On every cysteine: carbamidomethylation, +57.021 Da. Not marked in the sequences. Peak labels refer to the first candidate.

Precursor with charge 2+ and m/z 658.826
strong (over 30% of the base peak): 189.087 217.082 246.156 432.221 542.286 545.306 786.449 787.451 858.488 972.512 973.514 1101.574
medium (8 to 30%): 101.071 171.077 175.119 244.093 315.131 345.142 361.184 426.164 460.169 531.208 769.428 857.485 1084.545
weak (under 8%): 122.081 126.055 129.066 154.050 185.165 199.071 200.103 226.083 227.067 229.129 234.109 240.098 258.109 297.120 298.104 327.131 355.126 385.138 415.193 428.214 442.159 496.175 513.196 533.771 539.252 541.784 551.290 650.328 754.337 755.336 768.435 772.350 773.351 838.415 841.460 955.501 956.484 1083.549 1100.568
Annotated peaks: 175.119 y1 +R | 246.156 y2 +A | 361.184 y3 +D | 432.221 y4 +A | 545.306 y5 +I | 786.449 y7 +QL | 857.485 y8 +A | 972.512 y9 +D | 1100.568 y10 +Q | 217.082 b2 +SE | 345.142 b3 +Q | 460.169 b4 +D | 531.208 b5 +A | 772.350 b7 +QL | 229.129 y2-NH3 | 415.193 y4-NH3 | 768.435 y7-H2O | 769.428 y7-NH3 | 1083.549 y10-NH3 | 541.784 y10-H2O^2 | 199.071 b2-H2O | 327.131 b3-H2O | 442.159 b4-H2O | 513.196 b5-H2O | 754.337 b7-H2O | 189.087 a2 | 200.103 int. AQ | 240.098 int. EQ-H2O | 244.093 int. QD | 258.109 int. EQ | 315.131 int. QDA | 428.214 int. DAQL | 101.071 Q immonium
Match: SEQDAQLIADAR
P(correct): 99%
PTMs: none | Protein match: GATA-type transcription activator N-terminal domain-containing protein (KIW84_052150, A0A9D4WP18) | Position in protein: 69-80 | Organism: Pisum sativum | Observed mass: 1315.637 Da

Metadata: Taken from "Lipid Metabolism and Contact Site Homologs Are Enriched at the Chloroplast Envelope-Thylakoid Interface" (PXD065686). The sample comes from Lathyrus oleraceus. Sample conditions: material: chloroplast membrane fraction; extract: sucrose gradient membrane fraction, in-gel tryptic digest. Protein cleavage by trypsin. Instrument = Orbitrap Eclipse.